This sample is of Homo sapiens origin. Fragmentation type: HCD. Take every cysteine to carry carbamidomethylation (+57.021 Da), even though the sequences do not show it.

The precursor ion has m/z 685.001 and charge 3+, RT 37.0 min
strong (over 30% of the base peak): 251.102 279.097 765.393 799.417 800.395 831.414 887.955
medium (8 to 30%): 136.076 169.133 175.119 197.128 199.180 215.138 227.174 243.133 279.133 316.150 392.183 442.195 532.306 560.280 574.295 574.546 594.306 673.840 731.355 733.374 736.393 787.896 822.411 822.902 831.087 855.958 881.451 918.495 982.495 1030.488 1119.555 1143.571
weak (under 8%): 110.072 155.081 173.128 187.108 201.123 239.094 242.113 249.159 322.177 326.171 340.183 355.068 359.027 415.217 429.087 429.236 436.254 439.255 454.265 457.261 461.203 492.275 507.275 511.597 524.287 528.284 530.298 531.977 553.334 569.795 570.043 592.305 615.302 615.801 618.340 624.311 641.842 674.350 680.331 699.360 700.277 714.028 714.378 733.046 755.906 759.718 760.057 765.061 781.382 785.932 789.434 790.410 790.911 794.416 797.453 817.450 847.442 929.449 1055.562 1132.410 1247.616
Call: DYISLDVQHTSSISGM(ox)KR - 99%
Theoretical neutral mass: 2051.9946 Da
Backbone bonds with an ion: 13 of 17
Protein match: Intron Large complex component GCFC2 (GCFC2, P16383)
Residues: 155-172
Taxon: Homo sapiens
Measured neutral mass: 2051.981 Da
Order not shown by the fragments: D1-Y2, S12-I13, G15-K17
Peak assignments:
* 110.07 = imm. H
* 136.08 = imm. Y
* 173.13 = internal-IS-CO
* 175.12 = y1
* 201.12 = internal-IS
* 251.10 = a2
* 279.10 = b2
* 316.15 = internal-SLD
* 392.18 = b3
* 415.22 = internal-SLDV
* 429.24 = internal-ISLD
* 461.20 = b4-H2O
* 507.28 = y4
* 528.28 = y10-CH4SO++
* 560.28 = y10++
* 574.30 = b5-H2O
* 592.31 = b5
* 594.31 = y5
* 615.30 = y11-H2O++
* 615.80 = y11-NH3++
* 624.31 = y11++
* 641.84 = y12-CH4SO++
* 673.84 = y12++
* 699.36 = y13-CH4SO++
* 731.36 = y13++
* 787.90 = y14++
* 794.42 = y7
* 799.42 = y15-CH4SO++
* 817.45 = y8-CH4SO
* 822.41 = y15-H2O++
* 822.90 = y15-NH3++
* 831.41 = y15++
* 855.96 = y16-CH4SO++
* 881.45 = y8
* 887.96 = y16++
* 918.50 = y9-CH4SO
* 982.50 = y9
* 1055.56 = y10-CH4SO
* 1119.56 = y10
* 1247.62 = y11